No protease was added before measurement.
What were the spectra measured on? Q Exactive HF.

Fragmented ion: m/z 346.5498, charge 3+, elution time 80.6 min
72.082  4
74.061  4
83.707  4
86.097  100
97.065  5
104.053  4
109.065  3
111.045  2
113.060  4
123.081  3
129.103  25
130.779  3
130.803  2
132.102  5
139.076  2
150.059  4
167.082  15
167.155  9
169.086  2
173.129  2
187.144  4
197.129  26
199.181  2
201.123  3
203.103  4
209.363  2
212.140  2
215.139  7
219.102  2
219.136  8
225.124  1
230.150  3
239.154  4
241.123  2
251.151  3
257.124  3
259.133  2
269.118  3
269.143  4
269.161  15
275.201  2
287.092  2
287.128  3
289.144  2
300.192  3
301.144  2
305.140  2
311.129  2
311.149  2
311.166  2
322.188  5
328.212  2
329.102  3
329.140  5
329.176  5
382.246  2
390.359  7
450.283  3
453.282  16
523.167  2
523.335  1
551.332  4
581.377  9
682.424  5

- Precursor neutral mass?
  A neutral mass of 1036.628 Da follows from (m/z − 1.00728) × 3.

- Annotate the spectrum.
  {"132.102": "y1", "269.161": "y2", "382.246": "y3", "453.282": "y4", "581.377": "y5", "682.424": "y6", "251.151": "y2-18", "225.124": "b2-18", "215.139": "a2", "212.140": "int. TK-18", "230.150": "int. TK", "322.188": "int. ALH", "450.283": "int. KALH", "74.061": "Imm-T", "86.097": "Imm-L/I"}

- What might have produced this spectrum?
  ELLTKALHL (0.99)

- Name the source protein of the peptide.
  E3 SUMO-protein ligase PIAS1 (PIAS1, O75925), residues 36 to 44.

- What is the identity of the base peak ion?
  m/z 86.097 is Imm-L/I: the immonium ion of leucine or isoleucine.

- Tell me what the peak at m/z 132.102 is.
  The signal at m/z 132.102 corresponds to y1, namely the last residue (L), charge 1+.